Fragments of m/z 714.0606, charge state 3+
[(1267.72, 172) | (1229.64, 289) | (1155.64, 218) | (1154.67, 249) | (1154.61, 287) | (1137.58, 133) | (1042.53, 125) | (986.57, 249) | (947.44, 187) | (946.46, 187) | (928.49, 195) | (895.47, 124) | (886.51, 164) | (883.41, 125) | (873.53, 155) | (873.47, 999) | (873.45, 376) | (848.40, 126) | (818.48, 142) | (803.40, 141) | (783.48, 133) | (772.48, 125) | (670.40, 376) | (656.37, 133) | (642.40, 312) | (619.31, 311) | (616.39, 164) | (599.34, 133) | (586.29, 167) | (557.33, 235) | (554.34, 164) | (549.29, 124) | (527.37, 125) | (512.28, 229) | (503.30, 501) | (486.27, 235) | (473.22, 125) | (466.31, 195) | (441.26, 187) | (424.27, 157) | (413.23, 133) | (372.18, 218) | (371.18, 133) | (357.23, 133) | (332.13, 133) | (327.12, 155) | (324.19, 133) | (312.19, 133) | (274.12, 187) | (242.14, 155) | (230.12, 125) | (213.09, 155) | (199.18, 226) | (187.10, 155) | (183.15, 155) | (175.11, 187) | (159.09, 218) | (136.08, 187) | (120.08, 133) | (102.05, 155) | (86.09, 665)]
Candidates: {"ILGLC[+57.0215]LLQNELC[+57.0215]PITLNR": "90%"}
Calculated monoisotopic mass: 2139.1544 Da
Matched intensity: 35%
Bonds covered: 7 of 17
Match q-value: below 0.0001
Organism: Homo sapiens
Neutral mass: 2139.160 Da
Order taken from the database: I1-L6, N9-E10, C12-P13, T15-R18
Peak annotations: {"immonium L/I": 86.09, "a2": 199.18, "LC[+57.0215]P internal": 371.18, "y4-17": 486.27, "y4": 503.30, "y9-18^2": 549.29, "y5": 616.39, "a6": 642.40, "b6": 670.40, "b7": 783.48, "y7": 873.45, "y8": 986.57, "b10-17": 1137.58, "b10": 1154.61, "y10": 1229.64, "b11": 1267.72}

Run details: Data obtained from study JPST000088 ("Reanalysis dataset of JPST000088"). In terms of species, the sample is from Homo sapiens. The enzyme used for digestion was trypsin. The instrument used was TripleTOF 5600.